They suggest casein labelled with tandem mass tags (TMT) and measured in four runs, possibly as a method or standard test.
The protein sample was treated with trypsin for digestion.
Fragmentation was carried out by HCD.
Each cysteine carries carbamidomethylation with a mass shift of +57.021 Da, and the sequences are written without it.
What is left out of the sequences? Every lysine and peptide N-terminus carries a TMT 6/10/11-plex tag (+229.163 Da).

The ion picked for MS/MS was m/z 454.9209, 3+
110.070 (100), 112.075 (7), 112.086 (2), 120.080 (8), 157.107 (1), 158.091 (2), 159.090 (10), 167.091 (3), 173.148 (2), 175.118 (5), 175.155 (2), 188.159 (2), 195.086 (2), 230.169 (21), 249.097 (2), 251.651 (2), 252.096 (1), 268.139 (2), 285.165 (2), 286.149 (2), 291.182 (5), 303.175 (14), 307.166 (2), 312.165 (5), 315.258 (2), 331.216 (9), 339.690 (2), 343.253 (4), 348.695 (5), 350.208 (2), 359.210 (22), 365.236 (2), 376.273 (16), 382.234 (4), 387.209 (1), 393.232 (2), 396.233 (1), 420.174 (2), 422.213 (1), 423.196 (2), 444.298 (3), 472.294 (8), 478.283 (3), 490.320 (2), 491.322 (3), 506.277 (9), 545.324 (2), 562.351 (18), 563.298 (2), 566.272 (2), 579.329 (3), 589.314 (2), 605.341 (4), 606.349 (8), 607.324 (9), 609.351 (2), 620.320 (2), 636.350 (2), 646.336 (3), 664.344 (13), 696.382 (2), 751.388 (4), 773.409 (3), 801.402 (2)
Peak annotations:
- 376.27: y1
- 562.35: y2
- 350.21: y3 2+
- 359.21: b1
- 506.28: b2
- 607.32: b3
- 664.34: b4
- 801.40: b5
- 545.32: y2-NH3
- 589.31: b3-H2O
- 646.34: b4-H2O
- 331.22: a1
- 478.28: a2
- 579.33: a3
- 636.35: a4
- 773.41: a5
- 167.09: internal GH-CO
- 195.09: internal GH
- 110.07: imm. H
- 120.08: imm. F
- 159.09: imm. W
- 230.17: tag ion
Assignment: EFTGHWK (99%)
Modifications: only the fixed ones
Cleavages seen: 6 of 6
Observed mass: 1361.741 Da